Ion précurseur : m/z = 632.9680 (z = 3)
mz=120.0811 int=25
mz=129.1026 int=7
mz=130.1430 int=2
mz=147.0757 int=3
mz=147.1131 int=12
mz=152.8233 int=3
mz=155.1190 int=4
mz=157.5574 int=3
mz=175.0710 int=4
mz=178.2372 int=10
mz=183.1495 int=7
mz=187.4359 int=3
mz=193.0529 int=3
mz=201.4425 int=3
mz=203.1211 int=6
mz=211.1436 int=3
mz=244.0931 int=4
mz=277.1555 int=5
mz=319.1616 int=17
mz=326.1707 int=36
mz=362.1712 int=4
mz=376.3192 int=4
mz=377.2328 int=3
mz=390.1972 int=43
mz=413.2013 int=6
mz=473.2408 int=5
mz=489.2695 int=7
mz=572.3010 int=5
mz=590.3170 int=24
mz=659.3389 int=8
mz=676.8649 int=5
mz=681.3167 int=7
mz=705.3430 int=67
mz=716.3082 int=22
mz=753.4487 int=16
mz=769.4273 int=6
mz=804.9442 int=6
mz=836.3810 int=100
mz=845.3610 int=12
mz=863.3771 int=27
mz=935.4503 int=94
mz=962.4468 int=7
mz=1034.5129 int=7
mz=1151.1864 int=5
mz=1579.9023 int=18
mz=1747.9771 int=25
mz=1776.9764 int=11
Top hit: SSESPIDFVVMDTVAGDK, 99%
Modified residues: none; Mass error: -0.0 ppm; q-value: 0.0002
Interpreted peaks:
* 120.0811 = Imm-F
* 129.1026 = y1-H2O
* 147.0757 = a2
* 147.1131 = y1
* 175.0710 = b2
* 183.1495 = int PI-CO
* 211.1436 = int PI
* 244.0931 = int AGD
* 319.1616 = y3
* 326.1707 = int PID
* 362.1712 = int DFV
* 390.1972 = y4
* 413.2013 = int SPID
* 473.2408 = int PIDF
* 489.2695 = y5
* 572.3010 = y6-H2O
* 590.3170 = y6
* 705.3430 = y7
* 716.3082 = b7
* 836.3810 = y8
* 845.3610 = b8-H2O
* 863.3771 = b8
* 935.4503 = y9
* 962.4468 = b9
* 1034.5129 = y10

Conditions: The study's record names Spodoptera frugiperda and Trichoplusia ni. Digest: trypsin. Charge deconvolution was applied to those fragments whose charge was readable.